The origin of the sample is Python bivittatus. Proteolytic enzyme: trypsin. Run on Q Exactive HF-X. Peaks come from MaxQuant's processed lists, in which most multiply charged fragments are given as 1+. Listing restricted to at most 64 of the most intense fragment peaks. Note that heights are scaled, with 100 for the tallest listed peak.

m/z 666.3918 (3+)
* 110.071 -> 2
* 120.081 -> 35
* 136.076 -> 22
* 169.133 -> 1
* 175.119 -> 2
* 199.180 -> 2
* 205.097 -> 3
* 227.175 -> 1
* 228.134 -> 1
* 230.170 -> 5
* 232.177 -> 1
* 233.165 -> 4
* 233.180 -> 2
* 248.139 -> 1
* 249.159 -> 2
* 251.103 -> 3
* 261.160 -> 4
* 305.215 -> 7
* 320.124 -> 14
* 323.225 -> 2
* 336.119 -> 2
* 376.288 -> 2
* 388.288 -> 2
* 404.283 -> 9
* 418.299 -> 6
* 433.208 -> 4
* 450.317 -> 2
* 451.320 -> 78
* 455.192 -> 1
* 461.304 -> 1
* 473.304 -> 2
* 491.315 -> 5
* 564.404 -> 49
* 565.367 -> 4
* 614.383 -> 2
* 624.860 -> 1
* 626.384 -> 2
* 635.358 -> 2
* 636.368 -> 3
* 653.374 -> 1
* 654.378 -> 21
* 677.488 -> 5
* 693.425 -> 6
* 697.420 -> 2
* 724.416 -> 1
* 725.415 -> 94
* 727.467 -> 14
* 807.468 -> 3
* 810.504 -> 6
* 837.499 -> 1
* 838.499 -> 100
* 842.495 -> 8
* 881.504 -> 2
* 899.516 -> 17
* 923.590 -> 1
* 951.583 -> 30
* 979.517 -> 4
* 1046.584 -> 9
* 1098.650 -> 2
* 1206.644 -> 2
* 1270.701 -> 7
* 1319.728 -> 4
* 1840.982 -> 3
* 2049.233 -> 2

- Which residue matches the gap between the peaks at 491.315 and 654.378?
  The observed gap, 163.063, agrees with the residue mass of tyrosine (Y), 163.063.

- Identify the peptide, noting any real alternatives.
  (+304.21)-VSYALLFGDYLK(+304.21)
Estimated confidence: 0.99

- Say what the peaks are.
  838.499: b5
725.415: b4
451.320: y1
564.404: y2
120.081: Imm-F
951.583: b6
136.076: Imm-Y
654.378: b3
899.516: y5
320.124: int FGD
727.467: y3
404.283: b1
1046.584: y6
842.495: y4
1270.701: b9
305.215: whole tag
810.504: a5
491.315: b2
233.165: int LF-CO
433.208: int LFGD
261.160: int LF
636.368: b3-H2O
251.103: int SY
205.097: int FG
336.119: int GDY
199.180: int LL-CO
626.384: a3
376.288: a1
697.420: a4
1098.650: b7
881.504: y5-H2O
473.304: b2-H2O
923.590: a6
227.175: int LL

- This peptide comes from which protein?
  Protein sel-1 homolog 1 (SEL1L, A0A9F2WH90), residues 232 to 243.

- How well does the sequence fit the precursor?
  Taking 666.3916 as the calculated m/z, the error equals +0.3 ppm.

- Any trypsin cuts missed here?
  No site was missed.

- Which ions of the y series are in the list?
  y1, y2, y3, y4, y5 and y6.